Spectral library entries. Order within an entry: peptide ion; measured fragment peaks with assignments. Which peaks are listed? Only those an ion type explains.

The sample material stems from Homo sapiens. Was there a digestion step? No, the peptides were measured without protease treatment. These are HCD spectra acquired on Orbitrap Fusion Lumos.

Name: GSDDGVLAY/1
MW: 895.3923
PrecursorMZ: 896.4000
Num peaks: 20
136.076 204 immonium Y
145.061 154 b2
182.081 207 y1
253.118 205 y2
260.088 153 b3
270.181 157 internal-GVL
272.124 807 internal-DGV
288.083 415 internal-DDG
357.104 414 b4-H2O
375.114 779 b4
387.150 321 internal-DDGV
414.126 400 b5-H2O
432.137 467 b5
503.210 701 a6
513.193 999 b6-H2O
531.205 643 b6
616.295 370 a7
626.279 442 b7-H2O
644.289 195 b7
697.316 266 b8-H2O
Match confidence: 0.99